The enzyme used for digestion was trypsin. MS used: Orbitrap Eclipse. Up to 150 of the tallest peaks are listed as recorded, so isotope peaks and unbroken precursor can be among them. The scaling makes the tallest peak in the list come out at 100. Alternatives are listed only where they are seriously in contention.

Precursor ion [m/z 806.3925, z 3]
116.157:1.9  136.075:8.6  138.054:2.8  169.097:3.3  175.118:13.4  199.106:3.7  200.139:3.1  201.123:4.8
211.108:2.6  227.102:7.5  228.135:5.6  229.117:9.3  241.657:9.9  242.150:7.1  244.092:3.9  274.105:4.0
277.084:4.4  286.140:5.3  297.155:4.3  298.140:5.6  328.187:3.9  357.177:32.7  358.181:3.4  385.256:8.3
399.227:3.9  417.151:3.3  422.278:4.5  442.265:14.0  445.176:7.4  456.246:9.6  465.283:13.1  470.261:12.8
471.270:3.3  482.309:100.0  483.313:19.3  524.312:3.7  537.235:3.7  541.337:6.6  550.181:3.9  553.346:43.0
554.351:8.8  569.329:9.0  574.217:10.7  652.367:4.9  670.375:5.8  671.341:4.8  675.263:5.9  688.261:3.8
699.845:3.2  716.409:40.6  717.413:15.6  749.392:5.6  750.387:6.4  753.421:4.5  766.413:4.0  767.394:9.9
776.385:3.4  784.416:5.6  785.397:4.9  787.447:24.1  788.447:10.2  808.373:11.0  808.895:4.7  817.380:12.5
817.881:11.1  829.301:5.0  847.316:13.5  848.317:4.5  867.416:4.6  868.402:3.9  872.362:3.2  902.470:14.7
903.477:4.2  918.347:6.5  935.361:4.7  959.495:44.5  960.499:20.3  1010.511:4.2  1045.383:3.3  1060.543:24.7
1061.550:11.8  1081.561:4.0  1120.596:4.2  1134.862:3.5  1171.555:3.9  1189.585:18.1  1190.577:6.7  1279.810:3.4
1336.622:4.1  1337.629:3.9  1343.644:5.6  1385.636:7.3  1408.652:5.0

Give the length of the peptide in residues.
Peptide length = 23 residues.

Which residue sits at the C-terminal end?
Arginine, symbol R.

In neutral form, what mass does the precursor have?
The calculation (m/z − 1.00728) × 3 returns 2416.156 Da.

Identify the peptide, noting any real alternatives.
#1 AGIDIVTNPEAM[+15.9949]ETGDAYAPPIR 99%

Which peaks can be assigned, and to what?
175.118  y1
385.256  y3
482.309  y4
241.657  y4++
553.346  y5
716.409  y6
787.447  y7
902.470  y8
959.495  y9
1060.543  y10
1189.585  y11
1336.622  y12
817.380  y15++
242.150  b3
357.177  b4
470.261  b5
569.329  b6
670.375  b7
784.416  b8
1010.511  b10
1081.561  b11
465.283  y4-NH3
808.373  y15-H2O++
652.367  b7-H2O
766.413  b8-H2O
767.394  b8-NH3
442.265  a5
541.337  a6
169.097  int(AP)
199.106  int(PE-CO)
201.123  int(VT)
227.102  int(PE)
229.117  int(ID)
244.092  int(GDA)
274.105  int(TGD)
277.084  int(M[+15.9949]E)
286.140  int(GID)
298.140  int(PEA)
328.187  int(DIV)
399.227  int(GIDI)
445.176  int(PEAM[+15.9949])
574.217  int(PEAM[+15.9949]E)
675.263  int(PEAM[+15.9949]ET)
136.075  immonium Y
358.181  b4 isotope
483.313  y4 isotope
554.351  y5 isotope
717.413  y6 isotope
788.447  y7 isotope
817.881  y15++ isotope
903.477  y8 isotope
960.499  y9 isotope
1061.550  y10 isotope
1337.629  y12 isotope